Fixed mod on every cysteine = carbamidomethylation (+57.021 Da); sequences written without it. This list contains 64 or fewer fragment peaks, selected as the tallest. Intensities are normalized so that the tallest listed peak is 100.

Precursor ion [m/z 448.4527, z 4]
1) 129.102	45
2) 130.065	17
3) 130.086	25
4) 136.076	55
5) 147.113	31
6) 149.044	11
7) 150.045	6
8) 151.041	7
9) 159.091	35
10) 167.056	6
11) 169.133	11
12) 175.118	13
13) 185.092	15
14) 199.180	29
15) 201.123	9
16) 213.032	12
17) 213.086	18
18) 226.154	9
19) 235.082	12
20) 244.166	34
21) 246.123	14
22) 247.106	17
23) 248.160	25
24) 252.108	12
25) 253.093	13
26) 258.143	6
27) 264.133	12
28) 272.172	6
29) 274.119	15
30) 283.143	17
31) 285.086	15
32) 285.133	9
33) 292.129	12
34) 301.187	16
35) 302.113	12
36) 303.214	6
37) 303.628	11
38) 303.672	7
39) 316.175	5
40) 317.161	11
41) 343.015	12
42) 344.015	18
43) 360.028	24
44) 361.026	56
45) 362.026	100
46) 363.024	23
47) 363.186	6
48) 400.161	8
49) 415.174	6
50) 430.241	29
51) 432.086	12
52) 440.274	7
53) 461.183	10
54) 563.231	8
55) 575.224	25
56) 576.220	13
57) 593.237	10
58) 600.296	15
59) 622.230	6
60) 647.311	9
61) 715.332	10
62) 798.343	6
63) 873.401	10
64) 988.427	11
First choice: QYWDIPDGTDCHRK
Confidence: almost certain
Mods: only the fixed ones; Formula: C77H111N23O25S; Error: -1.4 ppm; Explained intensity: 30%; Bonds covered: 8 of 13; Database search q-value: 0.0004; Organism: Homo sapiens; Order taken from the database: Q1-Y2, W3-D4, I5-P6, G8-T9, D10-C11
Fragment ions:
129.102 y1-H2O
130.086 y1-NH3
136.076 immonium Y
147.113 y1
159.091 immonium W
264.133 a2
274.119 b2-H2O
292.129 b2
303.214 y2
440.274 y3
461.183 b3-NH3
575.224 b4-H2O
593.237 b4
715.332 y5
873.401 y7
988.427 y8

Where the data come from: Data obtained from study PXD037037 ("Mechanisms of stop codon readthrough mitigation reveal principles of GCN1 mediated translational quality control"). The study's record names Caenorhabditis elegans and Homo sapiens. Digestion protease: trypsin. Instrument and fragmentation method: Q Exactive HF, HCD.